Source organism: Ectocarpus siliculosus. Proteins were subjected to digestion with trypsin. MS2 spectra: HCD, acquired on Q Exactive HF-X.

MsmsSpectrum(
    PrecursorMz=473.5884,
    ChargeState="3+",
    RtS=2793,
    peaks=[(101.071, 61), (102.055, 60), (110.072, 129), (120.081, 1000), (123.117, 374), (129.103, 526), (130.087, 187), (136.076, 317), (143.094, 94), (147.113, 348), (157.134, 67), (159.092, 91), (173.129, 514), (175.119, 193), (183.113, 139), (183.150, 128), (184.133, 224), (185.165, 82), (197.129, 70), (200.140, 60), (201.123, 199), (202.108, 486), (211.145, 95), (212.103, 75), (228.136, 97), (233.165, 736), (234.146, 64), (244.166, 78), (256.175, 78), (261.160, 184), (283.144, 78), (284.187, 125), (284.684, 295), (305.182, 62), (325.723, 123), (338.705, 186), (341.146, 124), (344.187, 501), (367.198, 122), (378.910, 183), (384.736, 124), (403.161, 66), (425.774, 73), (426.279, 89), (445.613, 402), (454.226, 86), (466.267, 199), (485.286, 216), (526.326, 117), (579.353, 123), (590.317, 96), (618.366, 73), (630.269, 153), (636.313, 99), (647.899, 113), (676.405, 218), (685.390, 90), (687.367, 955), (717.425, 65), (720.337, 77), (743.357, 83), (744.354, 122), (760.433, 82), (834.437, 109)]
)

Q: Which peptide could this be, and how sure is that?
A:
* AKEEGDLPLVGYK 99%

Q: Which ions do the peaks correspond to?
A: {"147.113": "y1", "367.198": "y3", "466.267": "y4", "579.353": "y5", "676.405": "y6", "338.705": "y6^2", "200.140": "b2", "630.269": "b6", "743.357": "b7", "129.103": "y1-18", "130.087": "y1-17", "183.113": "b2-17", "102.055": "E immonium", "136.076": "Y immonium"}